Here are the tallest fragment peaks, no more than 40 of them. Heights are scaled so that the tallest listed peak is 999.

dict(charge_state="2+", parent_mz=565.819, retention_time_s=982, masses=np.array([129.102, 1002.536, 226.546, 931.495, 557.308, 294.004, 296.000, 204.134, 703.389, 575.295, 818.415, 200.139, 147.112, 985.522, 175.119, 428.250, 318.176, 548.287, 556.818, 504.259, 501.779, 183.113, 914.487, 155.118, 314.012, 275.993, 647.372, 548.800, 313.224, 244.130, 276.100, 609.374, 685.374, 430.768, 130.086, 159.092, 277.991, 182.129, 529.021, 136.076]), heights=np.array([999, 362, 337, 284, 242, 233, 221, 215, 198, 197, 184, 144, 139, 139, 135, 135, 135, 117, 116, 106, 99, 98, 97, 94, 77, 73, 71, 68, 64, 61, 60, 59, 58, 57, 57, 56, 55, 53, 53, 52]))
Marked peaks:
129.102: y1-H2O
130.086: y1-NH3
147.112: y1
159.092: Imm-W
182.129: b2-H2O
183.113: b2-NH3
200.139: b2
204.134: y2
244.130: internal DK
313.224: b3
318.176: y3
428.250: b4
501.779: y9^2
504.259: y4
556.818: prec-H2O^2
557.308: prec-NH3^2
575.295: y5
609.374: b6-H2O
703.389: y6
818.415: y7
931.495: y8
985.522: y9-NH3
1002.536: y9
Proposed peptide: KALDKAWNGK 0.99
Monoisotopic mass: 1129.6244 Da
Matched intensity: 69%
Cleavages seen: 9 of 9
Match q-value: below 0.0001
Protein match: ABC-type dipeptide transport system, periplasmic component (Ferpe_2007, H9UEW1)
Position in protein: 425-434
Species: Fervidobacterium pennivorans
Measured neutral mass: 1129.623 Da

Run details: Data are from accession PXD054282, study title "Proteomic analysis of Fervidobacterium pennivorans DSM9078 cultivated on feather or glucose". The sample was prepared from Fervidobacterium pennivorans DSM 9078. Experimental condition: strain: DSM 9078; genome: CP003260. Digestion enzyme: trypsin. The measurements were made on Orbitrap Exploris 480.